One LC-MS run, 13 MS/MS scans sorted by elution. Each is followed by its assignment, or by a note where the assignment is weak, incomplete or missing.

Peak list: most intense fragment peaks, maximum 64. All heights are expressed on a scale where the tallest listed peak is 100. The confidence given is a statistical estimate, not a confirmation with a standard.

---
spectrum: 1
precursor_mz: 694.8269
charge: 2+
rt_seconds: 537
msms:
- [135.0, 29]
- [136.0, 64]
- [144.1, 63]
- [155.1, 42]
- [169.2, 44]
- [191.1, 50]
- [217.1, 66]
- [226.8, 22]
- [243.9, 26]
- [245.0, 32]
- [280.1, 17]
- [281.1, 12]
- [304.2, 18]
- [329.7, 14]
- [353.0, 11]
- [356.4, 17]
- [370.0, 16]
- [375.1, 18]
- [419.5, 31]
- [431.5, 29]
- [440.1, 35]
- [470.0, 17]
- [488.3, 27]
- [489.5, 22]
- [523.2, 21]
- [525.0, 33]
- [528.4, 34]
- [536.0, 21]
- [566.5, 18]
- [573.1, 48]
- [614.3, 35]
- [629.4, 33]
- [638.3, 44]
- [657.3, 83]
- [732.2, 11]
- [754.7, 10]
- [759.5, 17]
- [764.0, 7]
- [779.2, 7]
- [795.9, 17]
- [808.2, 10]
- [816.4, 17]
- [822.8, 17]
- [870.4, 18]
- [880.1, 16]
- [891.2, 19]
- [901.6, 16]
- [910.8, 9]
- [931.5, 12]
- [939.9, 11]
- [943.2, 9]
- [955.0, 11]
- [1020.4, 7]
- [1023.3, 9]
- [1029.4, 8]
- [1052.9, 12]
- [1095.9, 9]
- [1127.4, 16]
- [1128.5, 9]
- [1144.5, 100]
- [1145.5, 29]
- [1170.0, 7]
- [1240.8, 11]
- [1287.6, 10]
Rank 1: IMNEEDPEKQR
Probability correct: 60%
Matched peaks: 217.1 is a2, 245.0 is b2, 431.5 is y3, 470.0 is b4-H2O, 488.3 is b4, 573.1 is y9^2, 638.3 is y10^2, 657.3 is y5, 732.2 is b6, 901.6 is y7, 1127.4 is y9-NH3, 1128.5 is y9-NH3 isotope, 1144.5 is y9, 1145.5 is y9 isotope

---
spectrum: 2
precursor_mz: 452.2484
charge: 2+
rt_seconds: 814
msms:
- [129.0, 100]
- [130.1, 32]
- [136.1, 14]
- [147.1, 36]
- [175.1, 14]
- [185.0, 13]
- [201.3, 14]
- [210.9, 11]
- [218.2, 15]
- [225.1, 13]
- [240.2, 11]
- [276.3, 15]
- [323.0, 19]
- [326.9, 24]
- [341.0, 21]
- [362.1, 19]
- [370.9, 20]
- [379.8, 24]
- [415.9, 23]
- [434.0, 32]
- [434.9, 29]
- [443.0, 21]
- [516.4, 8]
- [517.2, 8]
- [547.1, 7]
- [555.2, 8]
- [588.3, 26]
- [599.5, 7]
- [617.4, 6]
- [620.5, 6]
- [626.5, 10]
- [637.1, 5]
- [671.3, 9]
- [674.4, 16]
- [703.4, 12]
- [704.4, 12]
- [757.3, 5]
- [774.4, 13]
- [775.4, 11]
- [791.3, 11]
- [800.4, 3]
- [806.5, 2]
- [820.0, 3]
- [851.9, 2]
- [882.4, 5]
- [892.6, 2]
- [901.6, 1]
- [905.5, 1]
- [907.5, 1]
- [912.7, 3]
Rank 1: QASTLIDR
Probability correct: 85%
Molecular formula: C37H66N12O14
Calculated mass: 902.4821 Da
Mass error: +0.1 ppm
Intensity explained: 7%
Matched peaks: 175.1 is y1, 516.4 is y4, 599.5 is y5-H2O, 617.4 is y5, 704.4 is y6, 757.3 is y7-H2O

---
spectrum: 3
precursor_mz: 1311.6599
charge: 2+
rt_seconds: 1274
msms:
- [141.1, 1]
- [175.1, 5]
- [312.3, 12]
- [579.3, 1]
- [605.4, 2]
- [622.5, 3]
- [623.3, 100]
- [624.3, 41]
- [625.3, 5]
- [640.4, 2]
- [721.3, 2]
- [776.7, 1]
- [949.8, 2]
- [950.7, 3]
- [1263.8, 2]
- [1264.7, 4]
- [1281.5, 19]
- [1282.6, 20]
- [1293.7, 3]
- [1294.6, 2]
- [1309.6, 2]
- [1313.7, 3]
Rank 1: no reliable match

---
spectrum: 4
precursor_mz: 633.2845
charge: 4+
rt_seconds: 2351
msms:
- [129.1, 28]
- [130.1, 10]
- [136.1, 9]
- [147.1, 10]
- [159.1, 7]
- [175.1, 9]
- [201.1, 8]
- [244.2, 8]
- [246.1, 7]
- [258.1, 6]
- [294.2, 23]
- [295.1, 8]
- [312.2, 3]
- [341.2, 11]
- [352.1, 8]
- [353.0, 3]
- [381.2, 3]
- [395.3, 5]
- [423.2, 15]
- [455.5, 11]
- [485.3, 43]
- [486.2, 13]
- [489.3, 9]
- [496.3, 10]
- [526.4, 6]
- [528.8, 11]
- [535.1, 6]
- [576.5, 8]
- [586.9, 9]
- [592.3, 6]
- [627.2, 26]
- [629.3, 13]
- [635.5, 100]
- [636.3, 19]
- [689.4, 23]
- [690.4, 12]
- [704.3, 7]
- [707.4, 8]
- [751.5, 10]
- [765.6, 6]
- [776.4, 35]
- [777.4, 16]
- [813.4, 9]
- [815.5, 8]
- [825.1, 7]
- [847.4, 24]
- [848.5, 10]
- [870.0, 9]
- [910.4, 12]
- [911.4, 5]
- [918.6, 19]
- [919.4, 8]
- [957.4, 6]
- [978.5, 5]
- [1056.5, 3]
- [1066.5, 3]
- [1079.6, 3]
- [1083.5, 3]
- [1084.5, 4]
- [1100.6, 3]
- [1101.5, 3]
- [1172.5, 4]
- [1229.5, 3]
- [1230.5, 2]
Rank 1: none found

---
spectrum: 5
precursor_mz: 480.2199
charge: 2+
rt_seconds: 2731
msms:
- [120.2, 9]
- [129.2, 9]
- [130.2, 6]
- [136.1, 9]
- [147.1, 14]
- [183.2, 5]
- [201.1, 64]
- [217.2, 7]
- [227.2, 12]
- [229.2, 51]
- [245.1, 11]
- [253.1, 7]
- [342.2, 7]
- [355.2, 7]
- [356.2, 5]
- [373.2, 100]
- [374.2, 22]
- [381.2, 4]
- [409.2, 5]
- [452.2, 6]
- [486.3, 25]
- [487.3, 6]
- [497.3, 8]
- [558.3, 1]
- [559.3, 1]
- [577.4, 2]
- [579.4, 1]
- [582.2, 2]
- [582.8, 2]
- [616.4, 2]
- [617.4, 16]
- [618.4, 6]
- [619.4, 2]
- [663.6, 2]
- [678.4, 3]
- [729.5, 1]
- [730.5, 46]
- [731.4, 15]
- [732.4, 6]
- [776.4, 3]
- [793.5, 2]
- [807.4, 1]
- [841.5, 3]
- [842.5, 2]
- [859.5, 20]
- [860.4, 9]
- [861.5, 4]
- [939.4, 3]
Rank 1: unassigned

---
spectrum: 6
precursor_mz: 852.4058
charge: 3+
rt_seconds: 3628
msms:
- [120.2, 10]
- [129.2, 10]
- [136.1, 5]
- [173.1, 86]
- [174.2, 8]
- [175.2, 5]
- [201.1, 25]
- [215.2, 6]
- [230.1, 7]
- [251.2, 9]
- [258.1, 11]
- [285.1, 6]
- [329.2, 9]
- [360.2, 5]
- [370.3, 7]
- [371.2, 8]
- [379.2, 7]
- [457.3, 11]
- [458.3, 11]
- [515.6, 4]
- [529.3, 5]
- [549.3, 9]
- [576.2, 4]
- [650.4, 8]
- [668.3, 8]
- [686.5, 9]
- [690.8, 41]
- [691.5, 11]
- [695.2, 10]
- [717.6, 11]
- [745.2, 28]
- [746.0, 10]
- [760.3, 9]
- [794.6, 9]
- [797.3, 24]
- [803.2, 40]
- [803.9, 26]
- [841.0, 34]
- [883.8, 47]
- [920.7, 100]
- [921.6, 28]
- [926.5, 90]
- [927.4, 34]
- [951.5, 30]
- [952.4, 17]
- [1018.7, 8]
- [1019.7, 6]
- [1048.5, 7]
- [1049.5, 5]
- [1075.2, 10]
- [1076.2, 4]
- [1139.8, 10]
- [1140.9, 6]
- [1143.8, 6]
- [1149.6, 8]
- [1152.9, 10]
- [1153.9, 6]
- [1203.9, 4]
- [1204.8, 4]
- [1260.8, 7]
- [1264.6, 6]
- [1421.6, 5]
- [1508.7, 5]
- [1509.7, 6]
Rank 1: none found

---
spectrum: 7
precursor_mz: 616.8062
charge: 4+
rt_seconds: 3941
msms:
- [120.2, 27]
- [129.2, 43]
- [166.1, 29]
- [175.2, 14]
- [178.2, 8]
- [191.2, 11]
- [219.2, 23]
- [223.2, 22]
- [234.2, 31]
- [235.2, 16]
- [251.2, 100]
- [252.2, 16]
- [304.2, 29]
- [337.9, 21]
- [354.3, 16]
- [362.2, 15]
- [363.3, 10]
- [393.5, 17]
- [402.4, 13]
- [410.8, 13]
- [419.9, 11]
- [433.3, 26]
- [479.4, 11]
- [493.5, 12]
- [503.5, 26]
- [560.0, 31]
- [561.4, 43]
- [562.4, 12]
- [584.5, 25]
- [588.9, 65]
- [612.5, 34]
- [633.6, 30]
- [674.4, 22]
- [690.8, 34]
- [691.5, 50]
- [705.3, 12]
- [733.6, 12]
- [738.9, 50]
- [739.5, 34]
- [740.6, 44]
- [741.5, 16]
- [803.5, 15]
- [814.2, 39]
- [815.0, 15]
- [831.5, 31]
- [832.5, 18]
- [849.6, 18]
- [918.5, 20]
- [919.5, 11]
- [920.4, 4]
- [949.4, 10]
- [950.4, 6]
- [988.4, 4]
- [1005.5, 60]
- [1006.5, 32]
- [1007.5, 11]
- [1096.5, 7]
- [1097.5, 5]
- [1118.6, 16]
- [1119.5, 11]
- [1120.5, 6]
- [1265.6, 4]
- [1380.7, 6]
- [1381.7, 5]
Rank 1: unidentified

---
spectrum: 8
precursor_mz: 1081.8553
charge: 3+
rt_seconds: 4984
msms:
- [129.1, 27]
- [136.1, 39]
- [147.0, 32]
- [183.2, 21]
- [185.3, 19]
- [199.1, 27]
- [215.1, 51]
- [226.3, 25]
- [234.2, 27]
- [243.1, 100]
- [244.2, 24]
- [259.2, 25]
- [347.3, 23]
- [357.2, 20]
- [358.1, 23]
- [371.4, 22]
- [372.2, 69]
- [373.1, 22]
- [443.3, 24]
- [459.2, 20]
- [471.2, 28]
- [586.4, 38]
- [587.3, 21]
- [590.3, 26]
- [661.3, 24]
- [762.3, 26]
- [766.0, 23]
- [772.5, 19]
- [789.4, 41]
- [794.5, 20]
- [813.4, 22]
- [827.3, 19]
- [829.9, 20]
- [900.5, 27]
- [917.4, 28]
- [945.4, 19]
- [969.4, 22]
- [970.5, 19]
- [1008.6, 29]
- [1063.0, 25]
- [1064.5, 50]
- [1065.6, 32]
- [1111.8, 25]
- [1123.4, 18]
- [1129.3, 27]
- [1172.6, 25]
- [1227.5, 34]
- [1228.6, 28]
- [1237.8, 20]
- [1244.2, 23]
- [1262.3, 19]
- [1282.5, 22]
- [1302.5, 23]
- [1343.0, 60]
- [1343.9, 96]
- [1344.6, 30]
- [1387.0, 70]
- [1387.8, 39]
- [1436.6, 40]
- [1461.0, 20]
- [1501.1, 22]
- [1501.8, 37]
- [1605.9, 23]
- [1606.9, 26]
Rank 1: unassigned

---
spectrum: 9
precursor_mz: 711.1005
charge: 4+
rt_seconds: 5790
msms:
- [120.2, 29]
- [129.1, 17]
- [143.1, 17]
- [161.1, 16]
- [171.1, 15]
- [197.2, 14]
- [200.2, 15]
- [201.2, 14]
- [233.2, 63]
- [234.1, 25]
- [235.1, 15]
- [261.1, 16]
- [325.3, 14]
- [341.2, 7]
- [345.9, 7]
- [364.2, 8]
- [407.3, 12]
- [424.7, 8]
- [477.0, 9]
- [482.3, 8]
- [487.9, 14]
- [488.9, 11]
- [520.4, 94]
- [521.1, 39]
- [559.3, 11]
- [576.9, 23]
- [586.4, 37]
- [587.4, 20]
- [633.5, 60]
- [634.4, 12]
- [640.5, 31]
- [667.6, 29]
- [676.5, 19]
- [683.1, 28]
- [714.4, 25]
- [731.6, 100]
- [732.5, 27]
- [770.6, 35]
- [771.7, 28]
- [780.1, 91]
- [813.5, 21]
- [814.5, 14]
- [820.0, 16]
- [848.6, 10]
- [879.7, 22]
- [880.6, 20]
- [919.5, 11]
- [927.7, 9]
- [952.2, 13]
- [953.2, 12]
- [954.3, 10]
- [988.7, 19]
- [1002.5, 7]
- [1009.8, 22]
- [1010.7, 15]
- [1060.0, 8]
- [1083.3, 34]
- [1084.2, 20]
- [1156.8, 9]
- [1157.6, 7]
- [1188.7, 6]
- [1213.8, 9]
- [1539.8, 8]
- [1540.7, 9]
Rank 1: no peptide assigned

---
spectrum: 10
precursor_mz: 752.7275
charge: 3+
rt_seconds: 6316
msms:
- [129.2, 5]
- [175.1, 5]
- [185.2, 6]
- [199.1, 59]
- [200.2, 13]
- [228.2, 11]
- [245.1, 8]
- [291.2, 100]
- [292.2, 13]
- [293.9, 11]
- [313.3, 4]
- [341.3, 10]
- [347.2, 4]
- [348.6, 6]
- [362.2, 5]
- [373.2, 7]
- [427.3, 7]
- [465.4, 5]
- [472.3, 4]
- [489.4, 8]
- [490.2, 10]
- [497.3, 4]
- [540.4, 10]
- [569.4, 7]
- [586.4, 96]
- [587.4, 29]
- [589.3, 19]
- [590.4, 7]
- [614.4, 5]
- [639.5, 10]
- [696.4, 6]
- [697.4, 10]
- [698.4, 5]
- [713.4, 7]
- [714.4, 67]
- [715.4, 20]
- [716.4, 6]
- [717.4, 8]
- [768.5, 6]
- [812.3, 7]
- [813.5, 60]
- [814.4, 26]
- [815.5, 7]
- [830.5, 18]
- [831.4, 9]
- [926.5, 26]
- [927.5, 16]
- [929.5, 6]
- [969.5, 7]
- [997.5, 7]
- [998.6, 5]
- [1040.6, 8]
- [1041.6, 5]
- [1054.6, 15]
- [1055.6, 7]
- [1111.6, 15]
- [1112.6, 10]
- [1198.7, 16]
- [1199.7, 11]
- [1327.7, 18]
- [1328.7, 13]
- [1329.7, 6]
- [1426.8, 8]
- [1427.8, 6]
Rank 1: unknown

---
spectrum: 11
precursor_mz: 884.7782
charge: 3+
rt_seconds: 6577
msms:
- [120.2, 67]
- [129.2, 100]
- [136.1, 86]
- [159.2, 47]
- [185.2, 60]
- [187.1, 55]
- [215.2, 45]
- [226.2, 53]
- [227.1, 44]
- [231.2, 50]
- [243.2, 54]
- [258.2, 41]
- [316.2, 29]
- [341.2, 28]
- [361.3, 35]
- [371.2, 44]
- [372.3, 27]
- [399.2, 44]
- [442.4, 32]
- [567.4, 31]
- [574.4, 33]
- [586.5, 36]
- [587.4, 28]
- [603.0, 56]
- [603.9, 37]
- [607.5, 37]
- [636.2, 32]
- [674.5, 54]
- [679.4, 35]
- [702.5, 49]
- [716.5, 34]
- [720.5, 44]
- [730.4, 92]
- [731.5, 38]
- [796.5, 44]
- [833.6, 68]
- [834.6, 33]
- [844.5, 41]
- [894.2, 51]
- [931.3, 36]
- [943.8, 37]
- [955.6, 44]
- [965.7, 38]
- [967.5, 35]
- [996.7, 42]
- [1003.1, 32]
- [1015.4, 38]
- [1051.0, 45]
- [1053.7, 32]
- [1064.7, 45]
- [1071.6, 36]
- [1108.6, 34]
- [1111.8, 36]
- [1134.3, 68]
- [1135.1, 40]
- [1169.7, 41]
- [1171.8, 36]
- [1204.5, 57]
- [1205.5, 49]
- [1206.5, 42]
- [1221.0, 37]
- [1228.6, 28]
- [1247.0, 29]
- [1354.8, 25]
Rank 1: none found

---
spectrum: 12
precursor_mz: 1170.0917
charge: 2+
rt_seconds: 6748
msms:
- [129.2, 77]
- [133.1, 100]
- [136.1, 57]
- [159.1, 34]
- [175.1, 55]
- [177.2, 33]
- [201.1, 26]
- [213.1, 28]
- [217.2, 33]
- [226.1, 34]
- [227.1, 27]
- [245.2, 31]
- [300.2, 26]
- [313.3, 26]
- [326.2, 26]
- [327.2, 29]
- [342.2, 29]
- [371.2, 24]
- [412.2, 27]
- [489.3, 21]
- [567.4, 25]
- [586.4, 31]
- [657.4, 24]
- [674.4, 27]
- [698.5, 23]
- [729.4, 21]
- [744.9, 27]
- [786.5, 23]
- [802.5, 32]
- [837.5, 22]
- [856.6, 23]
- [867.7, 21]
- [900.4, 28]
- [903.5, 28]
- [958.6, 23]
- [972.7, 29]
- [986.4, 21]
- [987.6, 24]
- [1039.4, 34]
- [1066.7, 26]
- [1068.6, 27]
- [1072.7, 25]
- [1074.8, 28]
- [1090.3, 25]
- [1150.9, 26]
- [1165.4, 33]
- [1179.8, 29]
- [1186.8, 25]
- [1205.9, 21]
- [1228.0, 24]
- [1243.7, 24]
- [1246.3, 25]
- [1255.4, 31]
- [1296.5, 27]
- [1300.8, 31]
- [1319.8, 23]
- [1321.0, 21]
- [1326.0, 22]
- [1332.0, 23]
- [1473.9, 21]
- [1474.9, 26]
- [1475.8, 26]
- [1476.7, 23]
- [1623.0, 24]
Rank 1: unassigned

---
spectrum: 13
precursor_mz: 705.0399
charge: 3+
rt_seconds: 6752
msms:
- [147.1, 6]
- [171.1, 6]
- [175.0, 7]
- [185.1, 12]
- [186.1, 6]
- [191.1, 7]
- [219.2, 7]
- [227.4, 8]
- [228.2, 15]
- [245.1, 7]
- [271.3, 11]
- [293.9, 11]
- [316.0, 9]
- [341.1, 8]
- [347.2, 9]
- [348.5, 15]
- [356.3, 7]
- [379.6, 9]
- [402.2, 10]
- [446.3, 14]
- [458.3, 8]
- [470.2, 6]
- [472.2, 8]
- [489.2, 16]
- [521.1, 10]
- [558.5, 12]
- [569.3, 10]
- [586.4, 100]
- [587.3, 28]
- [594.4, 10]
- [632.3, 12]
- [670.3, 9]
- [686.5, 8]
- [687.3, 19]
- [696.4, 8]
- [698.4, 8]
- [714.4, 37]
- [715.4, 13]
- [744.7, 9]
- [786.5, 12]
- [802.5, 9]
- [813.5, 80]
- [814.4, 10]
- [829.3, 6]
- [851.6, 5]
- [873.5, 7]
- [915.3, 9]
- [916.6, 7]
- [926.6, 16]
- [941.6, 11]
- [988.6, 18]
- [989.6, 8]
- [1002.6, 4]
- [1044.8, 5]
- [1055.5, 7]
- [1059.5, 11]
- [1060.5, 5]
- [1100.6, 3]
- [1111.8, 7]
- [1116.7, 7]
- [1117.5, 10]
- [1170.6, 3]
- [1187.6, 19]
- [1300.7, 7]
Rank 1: LGEHLYKTNDEVIHGIFK
Probability correct: 25%
Matched peaks: 147.1 is y1, 171.1 is b2, 219.2 is b4^2, 293.9 is y2, 446.3 is y4-H2O, 586.4 is y10^2 or b10^2, 696.4 is y6-H2O, 714.4 is y6, 715.4 is y6 isotope, 813.5 is y7, 814.4 is y7 isotope, 1300.7 is b11

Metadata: Material from Homo sapiens was analysed. Sample details: strain: HEK; material: cell lysate; extract: GFP-Trap immunoprecipitation, on-bead trypsin/LysC digest; time: 2 days after transfection. The peptides result from digestion with trypsin. The instrument was Orbitrap Fusion, and the fragmentation method was HCD. Fragment masses are of low resolution, good to about 0.5 m/z.